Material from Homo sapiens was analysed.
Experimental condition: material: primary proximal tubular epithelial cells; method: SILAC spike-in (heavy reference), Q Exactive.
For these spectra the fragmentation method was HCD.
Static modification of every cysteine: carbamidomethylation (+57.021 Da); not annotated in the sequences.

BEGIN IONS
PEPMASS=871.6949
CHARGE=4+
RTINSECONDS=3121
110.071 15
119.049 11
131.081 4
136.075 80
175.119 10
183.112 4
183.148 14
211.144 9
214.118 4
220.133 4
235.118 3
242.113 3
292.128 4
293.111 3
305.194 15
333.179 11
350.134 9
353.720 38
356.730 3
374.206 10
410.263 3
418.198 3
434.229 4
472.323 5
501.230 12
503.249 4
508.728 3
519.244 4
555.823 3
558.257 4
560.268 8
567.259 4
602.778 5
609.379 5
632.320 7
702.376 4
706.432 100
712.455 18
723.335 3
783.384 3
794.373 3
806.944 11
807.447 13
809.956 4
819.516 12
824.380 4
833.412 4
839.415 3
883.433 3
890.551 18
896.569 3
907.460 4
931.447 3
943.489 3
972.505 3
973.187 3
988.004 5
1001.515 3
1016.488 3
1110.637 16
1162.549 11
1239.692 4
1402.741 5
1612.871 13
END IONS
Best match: SGRTTGIVMDSGDGVTHTVPIYEGYALPHAILR
Posterior probability: 0.90
PTMs: none; Chemical formula: C153H243N43O48S; Calculated monoisotopic mass: 3482.7616 Da; Error: -3.2 ppm; Cleavages seen: 13 of 32; Residues whose order the peaks leave open: S1-T5, I7-G12, D13-V19, P20-I21, G24-Y25, A30-L32
Peak annotations: 110.07 -> immonium H | 136.08 -> immonium Y | 175.12 -> y1+ | 183.15 -> internal PI-CO | 211.14 -> internal PI | 235.12 -> internal PH | 292.13 -> internal GYA | 293.11 -> internal YE | 305.19 -> y5++ | 350.13 -> internal YEG | 353.72 -> y6++ | 374.21 -> internal PIY | 410.26 -> y7++ | 472.32 -> y4+ | 501.23 -> b10-NH3++ | 503.25 -> b5+ | 555.82 -> y10++ | 560.27 -> b6+ | 609.38 -> y5+ | 706.43 -> y6+ | 723.34 -> internal PIYEGY | 806.94 -> y14++ | 807.45 -> y14++ 13C | 819.52 -> y7+ | 890.55 -> y8+ | 1110.64 -> y10+ | 1162.55 -> b12+ | 1239.69 -> y11+ | 1402.74 -> y12+ | 1612.87 -> y14+